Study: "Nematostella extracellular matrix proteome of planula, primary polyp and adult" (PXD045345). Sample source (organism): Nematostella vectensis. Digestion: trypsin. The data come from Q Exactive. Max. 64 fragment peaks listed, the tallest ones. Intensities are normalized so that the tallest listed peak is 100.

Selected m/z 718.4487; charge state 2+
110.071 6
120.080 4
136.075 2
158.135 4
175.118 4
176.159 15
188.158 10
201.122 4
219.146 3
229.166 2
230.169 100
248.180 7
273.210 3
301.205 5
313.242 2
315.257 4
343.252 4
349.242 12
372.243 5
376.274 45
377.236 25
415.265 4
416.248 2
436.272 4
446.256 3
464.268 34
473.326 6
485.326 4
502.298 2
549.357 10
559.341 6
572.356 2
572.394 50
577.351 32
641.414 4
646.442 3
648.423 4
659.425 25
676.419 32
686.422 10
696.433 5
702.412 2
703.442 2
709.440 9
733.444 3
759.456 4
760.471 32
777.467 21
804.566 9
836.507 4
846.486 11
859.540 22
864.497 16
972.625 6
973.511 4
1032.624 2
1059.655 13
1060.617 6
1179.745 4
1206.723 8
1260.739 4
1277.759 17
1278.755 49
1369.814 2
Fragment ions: 376.274 [y1 +K[+229.1629]]; 572.394 [y3 +PV]; 659.425 [y4 +S]; 760.471 [y5 +T]; 859.540 [y6 +V]; 972.625 [y7 +I]; 1059.655 [y8 +S]; 377.236 [b1 +[+229.1629]-F]; 464.268 [b2 +S]; 577.351 [b3 +I]; 676.419 [b4 +V]; 777.467 [b5 +T]; 864.497 [b6 +S]; 1060.617 [b8 +PV]; 641.414 [y4-H2O]; 446.256 [b2-H2O]; 559.341 [b3-H2O]; 759.456 [b5-H2O]; 846.486 [b6-H2O]; 349.242 [a1]; 436.272 [a2]; 549.357 [a3]; 648.423 [a4]; 836.507 [a6]; 1032.624 [a8]; 709.440 [precursor-H2O^2]; 201.122 [int(SI)]; 120.080 [immonium F]; 230.169 [cleaved tag]
ID: [+229.1629]-FSIVTSPVK[+229.1629] [99%]
Monoisotopic mass: 1434.8852 Da | Intensity explained: 71% | Backbone bonds with an ion: 7 of 8 | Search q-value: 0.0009 | Observed mass: 1434.883 Da | Order taken from the database: P7-V8